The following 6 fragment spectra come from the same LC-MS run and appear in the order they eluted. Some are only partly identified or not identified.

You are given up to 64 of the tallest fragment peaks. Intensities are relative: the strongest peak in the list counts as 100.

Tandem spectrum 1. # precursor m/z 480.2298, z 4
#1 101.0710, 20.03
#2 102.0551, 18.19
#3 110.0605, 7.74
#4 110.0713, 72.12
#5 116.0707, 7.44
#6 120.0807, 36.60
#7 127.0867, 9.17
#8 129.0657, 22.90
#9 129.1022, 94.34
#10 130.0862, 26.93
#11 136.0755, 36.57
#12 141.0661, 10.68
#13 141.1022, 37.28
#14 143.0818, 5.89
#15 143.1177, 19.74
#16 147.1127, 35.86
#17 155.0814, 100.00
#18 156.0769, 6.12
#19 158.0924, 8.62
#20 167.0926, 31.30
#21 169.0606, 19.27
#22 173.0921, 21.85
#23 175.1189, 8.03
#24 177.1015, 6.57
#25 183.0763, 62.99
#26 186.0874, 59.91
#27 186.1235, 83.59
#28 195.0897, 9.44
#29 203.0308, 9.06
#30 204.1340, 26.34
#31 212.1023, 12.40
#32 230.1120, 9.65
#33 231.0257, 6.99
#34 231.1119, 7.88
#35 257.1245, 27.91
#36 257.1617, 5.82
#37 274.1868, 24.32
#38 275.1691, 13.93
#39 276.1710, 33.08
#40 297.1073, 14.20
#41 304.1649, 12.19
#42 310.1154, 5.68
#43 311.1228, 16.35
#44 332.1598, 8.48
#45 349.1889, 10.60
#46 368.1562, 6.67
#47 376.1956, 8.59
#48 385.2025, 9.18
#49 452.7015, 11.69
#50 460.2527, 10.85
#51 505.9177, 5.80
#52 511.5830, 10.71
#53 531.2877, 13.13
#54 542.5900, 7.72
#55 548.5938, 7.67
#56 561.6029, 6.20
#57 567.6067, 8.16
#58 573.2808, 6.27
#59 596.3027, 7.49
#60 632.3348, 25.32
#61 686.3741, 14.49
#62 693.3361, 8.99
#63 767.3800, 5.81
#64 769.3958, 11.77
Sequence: EAGQFGHDIH[Carbamidomethyl]HTAGQAGK (confidence 45%); else EAGQFGH[Carbamidomethyl]DIHHTAGQAGK (confidence 20%); else EAGQFGHD[Carbamidomethyl]IHHTAGQAGK (confidence 5%); else other (confidence 30%)
Matched peaks for the first candidate: 101.0710 immonium Q; 102.0551 a1; 110.0713 immonium H; 120.0807 immonium F; 129.1022 y1-18; 130.0862 y1-17; 147.1127 y1; 173.0921 a2; 183.0763 b2-18; 186.1235 y2-18; 204.1340 y2; 230.1120 a3; 257.1245 internal AGQ; 257.1617 y3-18; 275.1691 y3; 310.1154 internal GHD; 368.1562 b4-18; 376.1956 y8-18(2+); 385.2025 y8(2+); 460.2527 y5; 511.5830 y14(3+); 531.2877 y6; 573.2808 y16(3+); 596.3027 y11(2+); 632.3348 y7; 693.3361 y13(2+); 769.3958 y8

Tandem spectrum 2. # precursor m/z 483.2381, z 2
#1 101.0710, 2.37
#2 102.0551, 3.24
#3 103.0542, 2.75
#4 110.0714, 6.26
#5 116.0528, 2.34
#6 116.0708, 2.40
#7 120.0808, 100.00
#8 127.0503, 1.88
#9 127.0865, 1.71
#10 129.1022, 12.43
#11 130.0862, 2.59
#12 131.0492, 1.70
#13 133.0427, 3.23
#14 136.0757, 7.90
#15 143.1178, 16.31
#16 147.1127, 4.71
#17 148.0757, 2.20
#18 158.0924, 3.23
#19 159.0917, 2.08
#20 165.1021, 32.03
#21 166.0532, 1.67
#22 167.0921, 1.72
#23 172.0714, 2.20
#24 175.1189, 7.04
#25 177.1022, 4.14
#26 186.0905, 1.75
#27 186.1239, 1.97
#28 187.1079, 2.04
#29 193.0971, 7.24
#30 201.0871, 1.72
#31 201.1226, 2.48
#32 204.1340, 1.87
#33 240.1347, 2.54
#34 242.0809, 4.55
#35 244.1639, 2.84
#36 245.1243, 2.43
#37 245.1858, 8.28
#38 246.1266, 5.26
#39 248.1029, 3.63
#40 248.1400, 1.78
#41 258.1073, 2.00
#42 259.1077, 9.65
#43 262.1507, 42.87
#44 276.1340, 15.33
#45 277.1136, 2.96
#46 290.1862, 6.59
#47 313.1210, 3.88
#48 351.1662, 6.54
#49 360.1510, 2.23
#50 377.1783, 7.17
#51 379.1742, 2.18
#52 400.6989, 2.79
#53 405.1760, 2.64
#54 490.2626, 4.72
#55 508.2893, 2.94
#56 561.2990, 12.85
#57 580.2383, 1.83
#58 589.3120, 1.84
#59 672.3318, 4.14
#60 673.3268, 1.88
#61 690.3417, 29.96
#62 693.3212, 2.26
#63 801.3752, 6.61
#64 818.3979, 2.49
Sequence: FQQ[Deamidated]AIDSR (confidence 99%)
Mass error: +0.2 ppm; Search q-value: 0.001; Protein match: Caspase-14 (CASP14, P31944)
Matched peaks: 101.0710 immonium Q; 120.0808 immonium F; 158.0924 y1-17; 175.1189 y1; 201.0871 internal Q[Deamidated]A; 245.1243 y2-17; 248.1400 a2; 258.1073 internal QQ[Deamidated]; 259.1077 b2-17; 262.1507 y2; 276.1340 b2; 360.1510 y3-17; 377.1783 y3; 400.6989 y7-18(2+); 405.1760 b3; 490.2626 y4; 561.2990 y5; 672.3318 y6-18; 690.3417 y6; 801.3752 y7-17; 818.3979 y7

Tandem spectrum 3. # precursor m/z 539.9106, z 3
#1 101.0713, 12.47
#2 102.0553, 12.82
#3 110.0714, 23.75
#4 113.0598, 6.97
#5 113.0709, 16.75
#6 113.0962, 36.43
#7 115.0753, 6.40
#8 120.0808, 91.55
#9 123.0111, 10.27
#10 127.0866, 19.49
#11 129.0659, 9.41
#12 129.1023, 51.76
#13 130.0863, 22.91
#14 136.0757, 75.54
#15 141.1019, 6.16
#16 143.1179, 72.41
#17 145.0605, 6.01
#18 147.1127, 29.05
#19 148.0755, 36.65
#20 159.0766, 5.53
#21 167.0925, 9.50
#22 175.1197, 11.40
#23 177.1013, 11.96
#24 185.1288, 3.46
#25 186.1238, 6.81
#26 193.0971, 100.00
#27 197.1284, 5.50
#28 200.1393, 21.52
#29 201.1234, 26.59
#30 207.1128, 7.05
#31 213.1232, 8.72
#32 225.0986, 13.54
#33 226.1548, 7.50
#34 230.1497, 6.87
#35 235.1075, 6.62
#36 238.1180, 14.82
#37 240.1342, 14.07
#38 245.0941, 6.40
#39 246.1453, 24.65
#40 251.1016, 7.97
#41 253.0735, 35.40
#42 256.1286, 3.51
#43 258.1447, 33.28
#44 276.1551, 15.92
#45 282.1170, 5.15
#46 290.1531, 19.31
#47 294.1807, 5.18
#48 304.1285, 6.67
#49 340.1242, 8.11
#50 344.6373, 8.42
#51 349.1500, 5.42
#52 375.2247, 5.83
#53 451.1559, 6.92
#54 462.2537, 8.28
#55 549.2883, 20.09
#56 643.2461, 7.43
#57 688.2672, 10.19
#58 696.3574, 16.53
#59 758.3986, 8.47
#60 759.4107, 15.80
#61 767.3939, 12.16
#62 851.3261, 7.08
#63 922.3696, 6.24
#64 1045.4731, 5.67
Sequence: [Carbamidomethyl]-YQSHDYAFSSVEK (confidence 70%); else other (confidence 30%)
Matched peaks: 101.0713 immonium Q; 102.0553 immonium E; 110.0714 immonium H; 120.0808 immonium F; 129.1023 y1-18; 130.0863 y1-17; 136.0757 immonium Y; 147.1127 y1; 193.0971 a1; 207.1128 internal YA-28; 225.0986 internal SH; 235.1075 internal YA; 258.1447 y2-18; 276.1551 y2; 340.1242 internal SHD; 344.6373 b5(2+); 349.1500 b2; 375.2247 y3; 462.2537 y4; 549.2883 y5; 688.2672 b5; 696.3574 y6; 767.3939 y7; 851.3261 b6; 922.3696 b7; 1045.4731 y9

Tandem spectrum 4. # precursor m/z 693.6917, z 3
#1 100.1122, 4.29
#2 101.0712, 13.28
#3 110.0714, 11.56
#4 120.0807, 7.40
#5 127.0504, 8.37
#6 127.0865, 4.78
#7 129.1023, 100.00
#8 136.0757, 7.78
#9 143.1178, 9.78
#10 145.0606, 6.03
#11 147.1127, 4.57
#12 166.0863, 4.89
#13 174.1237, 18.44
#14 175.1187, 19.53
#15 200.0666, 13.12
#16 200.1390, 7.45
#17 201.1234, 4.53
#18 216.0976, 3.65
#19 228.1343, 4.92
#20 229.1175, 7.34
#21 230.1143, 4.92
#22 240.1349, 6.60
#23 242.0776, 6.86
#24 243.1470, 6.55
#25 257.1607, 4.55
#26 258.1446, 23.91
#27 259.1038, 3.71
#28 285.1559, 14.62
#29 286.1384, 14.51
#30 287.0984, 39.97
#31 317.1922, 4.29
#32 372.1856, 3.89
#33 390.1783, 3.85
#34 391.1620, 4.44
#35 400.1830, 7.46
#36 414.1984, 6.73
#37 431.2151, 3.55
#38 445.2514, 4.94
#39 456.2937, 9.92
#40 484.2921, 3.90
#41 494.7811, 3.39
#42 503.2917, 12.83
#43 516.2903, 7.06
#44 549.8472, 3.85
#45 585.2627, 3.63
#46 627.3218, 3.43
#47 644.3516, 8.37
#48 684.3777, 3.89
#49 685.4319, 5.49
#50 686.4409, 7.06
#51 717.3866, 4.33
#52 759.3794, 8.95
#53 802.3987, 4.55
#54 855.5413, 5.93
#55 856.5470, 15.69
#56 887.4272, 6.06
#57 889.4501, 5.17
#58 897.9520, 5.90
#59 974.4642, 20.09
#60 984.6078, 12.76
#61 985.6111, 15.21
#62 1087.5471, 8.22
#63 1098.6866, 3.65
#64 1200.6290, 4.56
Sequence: [Carbamidomethyl]-VQEQVHTLLSQDQAQAAR (confidence 75%); else other (confidence 25%)
Matched peaks: 101.0712 immonium Q; 110.0714 immonium H; 129.1023 a1; 175.1187 y1; 257.1607 a2; 285.1559 b2; 317.1922 y3; 414.1984 b3; 431.2151 b7-18(2+); 445.2514 y4; 516.2903 y5; 627.3218 y6-17; 644.3516 y6; 759.3794 y7; 887.4272 y8; 889.4501 y16-17(2+); 897.9520 y16(2+); 974.4642 y9; 1087.5471 y10; 1200.6290 y11

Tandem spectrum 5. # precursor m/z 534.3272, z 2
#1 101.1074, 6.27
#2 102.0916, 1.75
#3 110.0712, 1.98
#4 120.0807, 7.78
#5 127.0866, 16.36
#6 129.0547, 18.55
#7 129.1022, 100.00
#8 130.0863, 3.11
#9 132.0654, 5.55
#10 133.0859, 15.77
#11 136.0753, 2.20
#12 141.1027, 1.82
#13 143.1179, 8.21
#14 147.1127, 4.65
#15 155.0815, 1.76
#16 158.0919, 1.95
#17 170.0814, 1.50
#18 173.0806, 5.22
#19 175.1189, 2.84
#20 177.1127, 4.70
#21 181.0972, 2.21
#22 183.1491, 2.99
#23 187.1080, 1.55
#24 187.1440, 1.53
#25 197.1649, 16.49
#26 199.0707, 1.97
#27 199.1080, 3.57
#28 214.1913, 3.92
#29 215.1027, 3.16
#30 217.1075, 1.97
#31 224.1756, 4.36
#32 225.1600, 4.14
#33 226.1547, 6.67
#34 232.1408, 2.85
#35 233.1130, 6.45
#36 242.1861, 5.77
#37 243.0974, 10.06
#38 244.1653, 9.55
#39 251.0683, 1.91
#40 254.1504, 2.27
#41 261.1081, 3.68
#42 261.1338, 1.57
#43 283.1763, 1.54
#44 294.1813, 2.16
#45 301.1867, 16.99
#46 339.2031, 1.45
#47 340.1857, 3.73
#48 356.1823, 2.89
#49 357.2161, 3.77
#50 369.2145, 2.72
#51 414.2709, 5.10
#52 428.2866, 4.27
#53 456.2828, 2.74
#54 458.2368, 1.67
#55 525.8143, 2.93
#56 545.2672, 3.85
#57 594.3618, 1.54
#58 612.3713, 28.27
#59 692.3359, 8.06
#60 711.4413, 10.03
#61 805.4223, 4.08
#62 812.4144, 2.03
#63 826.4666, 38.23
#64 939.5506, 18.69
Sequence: KIDVPTLGPK (confidence 99%)
Mass error: +1.1 ppm; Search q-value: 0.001; Protein match: Protein-glutamine gamma-glutamyltransferase E (TGM3, Q08188); Termini: one end was not made by the enzyme
Matched peaks: 101.1074 a1; 129.1022 y1-18; 130.0863 y1-17; 147.1127 y1; 214.1913 a2; 224.1756 b2-18; 225.1600 b2-17; 226.1547 y2-18; 242.1861 b2; 244.1653 y2; 283.1763 y3-18; 301.1867 y3; 339.2031 b3-18; 340.1857 b3-17; 357.2161 b3; 369.2145 internal PTLG; 414.2709 y4; 428.2866 a4; 456.2828 b4; 525.8143 precursor-17(2+); 594.3618 y6-18; 612.3713 y6; 711.4413 y7; 826.4666 y8; 939.5506 y9

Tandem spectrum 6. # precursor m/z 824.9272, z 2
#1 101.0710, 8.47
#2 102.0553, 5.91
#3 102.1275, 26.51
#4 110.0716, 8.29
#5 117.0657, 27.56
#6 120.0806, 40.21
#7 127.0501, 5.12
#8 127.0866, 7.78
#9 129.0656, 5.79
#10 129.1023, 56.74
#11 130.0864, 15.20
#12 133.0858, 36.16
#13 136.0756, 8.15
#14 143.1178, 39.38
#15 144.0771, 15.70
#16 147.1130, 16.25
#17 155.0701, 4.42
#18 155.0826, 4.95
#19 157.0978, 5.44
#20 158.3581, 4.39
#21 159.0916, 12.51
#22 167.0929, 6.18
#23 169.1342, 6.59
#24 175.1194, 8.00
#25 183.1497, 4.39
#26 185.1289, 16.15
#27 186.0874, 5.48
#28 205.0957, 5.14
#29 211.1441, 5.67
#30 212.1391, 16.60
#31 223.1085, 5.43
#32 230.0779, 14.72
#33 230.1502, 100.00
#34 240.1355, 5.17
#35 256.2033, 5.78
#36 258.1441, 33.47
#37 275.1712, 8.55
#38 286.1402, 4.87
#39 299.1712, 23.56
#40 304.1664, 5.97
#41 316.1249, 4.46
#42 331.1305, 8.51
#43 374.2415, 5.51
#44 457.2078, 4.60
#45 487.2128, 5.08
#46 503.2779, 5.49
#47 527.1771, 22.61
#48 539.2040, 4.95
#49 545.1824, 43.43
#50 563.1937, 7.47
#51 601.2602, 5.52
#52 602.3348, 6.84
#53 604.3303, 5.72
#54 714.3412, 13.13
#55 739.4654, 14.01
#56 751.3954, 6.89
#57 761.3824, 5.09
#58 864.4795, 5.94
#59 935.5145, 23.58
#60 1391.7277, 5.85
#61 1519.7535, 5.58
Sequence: [Carbamidomethyl]-SINDNIAIFTEVQK (confidence 70%); else other (confidence 30%)
Matched peaks: 101.0710 immonium Q; 102.0553 immonium E; 117.0657 a1; 120.0806 immonium F; 129.1023 y1-18; 130.0864 y1-17; 147.1130 y1; 230.1502 a2; 240.1355 b2-18; 258.1441 b2; 275.1712 y2; 299.1712 internal NIA; 374.2415 y3; 487.2128 b4; 503.2779 y4; 601.2602 b5; 604.3303 y5; 714.3412 b6; 751.3954 y6; 864.4795 y7; 935.5145 y8; 1391.7277 y12

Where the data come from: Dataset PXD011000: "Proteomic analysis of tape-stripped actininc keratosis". Taxon: Homo sapiens. The sample: material: skin stratum corneum (tape strip); clinical group: actinic keratosis lesion. Digestion was done with trypsin. Mass spectrometer Q Exactive, fragmentation HCD.